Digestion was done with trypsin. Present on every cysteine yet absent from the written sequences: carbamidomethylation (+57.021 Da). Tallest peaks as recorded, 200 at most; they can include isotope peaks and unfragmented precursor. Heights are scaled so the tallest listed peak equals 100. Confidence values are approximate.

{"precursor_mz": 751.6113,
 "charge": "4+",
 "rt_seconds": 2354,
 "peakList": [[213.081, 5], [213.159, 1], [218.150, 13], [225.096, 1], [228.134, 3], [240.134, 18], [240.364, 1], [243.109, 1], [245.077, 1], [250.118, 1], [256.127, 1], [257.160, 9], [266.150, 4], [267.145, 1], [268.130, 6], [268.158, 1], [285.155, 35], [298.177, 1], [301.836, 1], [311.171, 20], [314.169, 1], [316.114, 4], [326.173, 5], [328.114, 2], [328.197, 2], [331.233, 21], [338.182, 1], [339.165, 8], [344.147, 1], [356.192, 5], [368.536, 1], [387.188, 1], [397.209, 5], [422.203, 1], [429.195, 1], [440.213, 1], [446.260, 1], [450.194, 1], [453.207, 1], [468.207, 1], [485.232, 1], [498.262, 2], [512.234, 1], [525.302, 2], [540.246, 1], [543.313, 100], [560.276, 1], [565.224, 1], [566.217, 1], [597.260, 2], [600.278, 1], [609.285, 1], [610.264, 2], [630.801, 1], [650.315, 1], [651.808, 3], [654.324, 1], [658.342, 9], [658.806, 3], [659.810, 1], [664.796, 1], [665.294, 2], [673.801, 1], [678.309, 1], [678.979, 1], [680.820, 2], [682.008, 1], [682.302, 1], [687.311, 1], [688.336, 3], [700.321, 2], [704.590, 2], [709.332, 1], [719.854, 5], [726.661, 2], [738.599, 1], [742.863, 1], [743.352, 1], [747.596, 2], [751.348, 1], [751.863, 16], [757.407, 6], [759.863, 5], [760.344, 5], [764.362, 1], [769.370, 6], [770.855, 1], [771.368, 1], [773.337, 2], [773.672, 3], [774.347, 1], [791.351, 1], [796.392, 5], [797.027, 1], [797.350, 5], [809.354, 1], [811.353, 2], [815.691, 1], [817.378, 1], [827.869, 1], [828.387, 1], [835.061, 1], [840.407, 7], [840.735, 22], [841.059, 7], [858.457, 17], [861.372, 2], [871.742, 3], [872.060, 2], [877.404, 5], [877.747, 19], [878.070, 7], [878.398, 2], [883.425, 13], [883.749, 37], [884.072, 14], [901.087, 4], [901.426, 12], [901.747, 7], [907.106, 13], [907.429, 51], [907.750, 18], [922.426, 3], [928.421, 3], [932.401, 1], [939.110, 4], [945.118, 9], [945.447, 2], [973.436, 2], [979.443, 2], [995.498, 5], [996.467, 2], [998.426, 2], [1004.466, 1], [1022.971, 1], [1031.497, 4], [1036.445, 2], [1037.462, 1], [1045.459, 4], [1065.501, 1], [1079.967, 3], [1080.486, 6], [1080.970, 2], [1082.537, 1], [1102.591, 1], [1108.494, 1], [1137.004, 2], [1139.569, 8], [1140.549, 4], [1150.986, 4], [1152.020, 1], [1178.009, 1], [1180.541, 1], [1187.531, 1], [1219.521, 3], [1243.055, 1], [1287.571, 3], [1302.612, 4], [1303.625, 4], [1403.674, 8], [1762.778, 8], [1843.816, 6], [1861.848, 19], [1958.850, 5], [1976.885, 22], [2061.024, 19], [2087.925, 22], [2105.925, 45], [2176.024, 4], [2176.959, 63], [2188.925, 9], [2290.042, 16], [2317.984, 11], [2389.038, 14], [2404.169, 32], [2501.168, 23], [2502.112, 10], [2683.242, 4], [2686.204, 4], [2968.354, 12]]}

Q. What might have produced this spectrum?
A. GNLAEDVEDIRHNHTYGSHTVDPDLAK 99%

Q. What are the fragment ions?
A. 218.150 -> y2 | 257.160 -> a3 | 267.145 -> b3-H2O | 268.130 -> b3-NH3 | 285.155 -> b3 | 314.169 -> internal-LAE | 316.114 -> internal-AED | 326.173 -> internal-PDL | 328.114 -> internal-DPD | 328.197 -> a4 | 331.233 -> y3 | 338.182 -> b4-H2O | 339.165 -> b4-NH3 | 344.147 -> internal-EDV | 356.192 -> b4 | 397.209 -> internal-PDLA | 429.195 -> internal-LAED | 446.260 -> y4 | 453.207 -> internal-HTVD | 468.207 -> b5-NH3 | 485.232 -> b5 | 498.262 -> y9 2+ | 525.302 -> y5-H2O | 543.313 -> y5 | 651.808 -> y12 2+ | 658.342 -> y6 | 682.302 -> b7-NH3 | 757.407 -> y7 | 811.353 -> b8-NH3 | 840.407 -> y22 3+ | 840.735 -> y22 3+ isotope | 858.457 -> y8 | 883.425 -> y23 3+ | 907.106 -> y24 3+ | 995.498 -> y9 | 1082.537 -> y10 | 1139.569 -> y11 | 1302.612 -> y12 | 1303.625 -> y12 isotope | 1403.674 -> y13 | 2061.024 -> y18 | 2176.024 -> y19 | 2404.169 -> y21 | 2501.168 -> y22-H2O

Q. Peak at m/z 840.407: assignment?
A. The m/z 840.407 peak is y22 3+, meaning the last 22 residues (DVEDIRHNHTYGSHTVDPDLAK), charge 3+.

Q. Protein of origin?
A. Alpha-1,4 glucan phosphorylase (SMACR_09126, A0A8S8ZGG3), residues 767 to 793.